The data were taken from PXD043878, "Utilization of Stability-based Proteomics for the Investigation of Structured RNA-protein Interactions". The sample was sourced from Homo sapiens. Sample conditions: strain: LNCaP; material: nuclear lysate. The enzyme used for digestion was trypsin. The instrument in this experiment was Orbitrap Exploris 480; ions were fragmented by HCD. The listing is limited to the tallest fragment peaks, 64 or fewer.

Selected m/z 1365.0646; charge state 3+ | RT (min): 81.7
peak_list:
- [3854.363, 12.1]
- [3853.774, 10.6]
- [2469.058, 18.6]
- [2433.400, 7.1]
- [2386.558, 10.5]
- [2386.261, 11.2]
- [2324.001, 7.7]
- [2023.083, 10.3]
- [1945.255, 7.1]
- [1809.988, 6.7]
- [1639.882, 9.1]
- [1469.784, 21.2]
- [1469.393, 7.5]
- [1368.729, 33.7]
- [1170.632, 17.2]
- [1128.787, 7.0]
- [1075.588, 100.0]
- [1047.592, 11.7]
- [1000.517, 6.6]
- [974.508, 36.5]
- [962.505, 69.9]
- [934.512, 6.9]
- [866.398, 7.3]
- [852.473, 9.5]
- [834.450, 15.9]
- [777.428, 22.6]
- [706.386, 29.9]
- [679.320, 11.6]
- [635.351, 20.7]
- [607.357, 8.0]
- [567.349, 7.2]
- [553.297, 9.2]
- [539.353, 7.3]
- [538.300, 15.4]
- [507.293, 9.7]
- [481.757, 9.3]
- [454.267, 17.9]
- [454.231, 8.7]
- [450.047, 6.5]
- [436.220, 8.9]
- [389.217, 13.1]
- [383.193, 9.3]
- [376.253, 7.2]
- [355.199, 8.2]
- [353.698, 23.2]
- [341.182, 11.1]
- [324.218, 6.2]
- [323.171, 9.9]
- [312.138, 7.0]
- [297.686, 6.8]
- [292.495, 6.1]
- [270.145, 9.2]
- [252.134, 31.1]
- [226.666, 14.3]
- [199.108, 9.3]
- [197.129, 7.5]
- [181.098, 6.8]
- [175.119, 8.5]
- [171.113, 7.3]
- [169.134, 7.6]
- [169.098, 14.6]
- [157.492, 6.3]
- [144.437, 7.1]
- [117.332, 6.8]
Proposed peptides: {"(tmtpro)-AMQAAGQIPATALLPTMTPDGLAVTPTPVPVVGSQMTR": "very likely, 90%"}
PTMs: a TMTpro tag on the N-terminus
Formula: C173[13C]7H303N45[15N]2O54S3
Error: -0.6 ppm
Matched intensity: 67%
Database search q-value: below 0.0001
Neutral mass: 4092.172 Da
Stretches of unproven order: P9-D20, G21-L22, A23-V24, P26-T27, P28-V29, P30-V32, G33-T37
Fragment matches: int. PA = 169.098; int. PV-28 = 169.134; int. GL = 171.113; y(1) = 175.119; int. PT-18 = 181.098; int. PV = 197.129; int. PT = 199.108; int. PAT-18 = 252.134; int. PAT = 270.145; int. PATA = 341.182; b(1) = 376.253; int. PDGL = 383.193; int. PDGLA = 454.231; int. PATAL = 454.267; b(2) = 507.293; int. PDGLAV = 553.297; int. PATALL = 567.349; a(3) = 607.357; b(3) = 635.351; y(6) = 679.320; b(4) = 706.386; b(5) = 777.428; b(6) = 834.450; a(7) = 934.512; b(7) = 962.505; y(9) = 974.508; a(8) = 1047.592; b(8) = 1075.588; y(11) = 1170.632; y(13) = 1368.729; y(14) = 1469.784; y(16) = 1639.882; y(18) = 1809.988